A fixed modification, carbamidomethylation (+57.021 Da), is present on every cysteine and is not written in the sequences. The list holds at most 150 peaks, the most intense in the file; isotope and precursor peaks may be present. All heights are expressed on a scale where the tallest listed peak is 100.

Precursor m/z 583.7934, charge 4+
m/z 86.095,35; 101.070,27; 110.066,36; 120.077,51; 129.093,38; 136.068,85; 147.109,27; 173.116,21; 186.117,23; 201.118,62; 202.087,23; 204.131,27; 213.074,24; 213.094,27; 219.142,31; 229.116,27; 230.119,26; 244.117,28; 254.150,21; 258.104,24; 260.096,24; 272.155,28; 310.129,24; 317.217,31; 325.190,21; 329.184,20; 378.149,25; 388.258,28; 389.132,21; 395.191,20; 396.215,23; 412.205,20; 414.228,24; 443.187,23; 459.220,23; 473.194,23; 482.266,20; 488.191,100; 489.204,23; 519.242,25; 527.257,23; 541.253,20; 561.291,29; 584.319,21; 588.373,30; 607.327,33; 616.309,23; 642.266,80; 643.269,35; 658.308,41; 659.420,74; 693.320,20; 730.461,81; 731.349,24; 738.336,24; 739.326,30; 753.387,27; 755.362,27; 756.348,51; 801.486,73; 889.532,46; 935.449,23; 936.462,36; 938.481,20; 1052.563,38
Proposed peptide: VCNNPGLYSNPDLSAAASLALGK
P(correct): 0.90
Modifications: only the fixed ones
Bond coverage: 10 of 22
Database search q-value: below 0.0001
Source protein: Condensin complex subunit 1 (NCAPD2, Q15021)
Location: 1021-1043
Organism: Homo sapiens
Order not fixed by the main ion series: V1-N4, P5-G6, Y8-S14, S18-L19, G22-K23
Peak assignments:
ion	m/z
imm. L/I	86.095
y4-NH3 2+	186.117
y2	204.131
y3	317.217
y4	388.258
b4	488.191
y6	588.373
b6	642.266
b6 13C	643.269
y7	659.420
y8	730.461
b7-NH3	738.336
b7	755.362
y9	801.486

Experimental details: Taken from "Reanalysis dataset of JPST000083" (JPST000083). The sample is from Homo sapiens. The sample: strain: 414C2 induced pluripotent stem cell line; material: cells. Protease for the digest: trypsin. Recorded on TripleTOF 5600.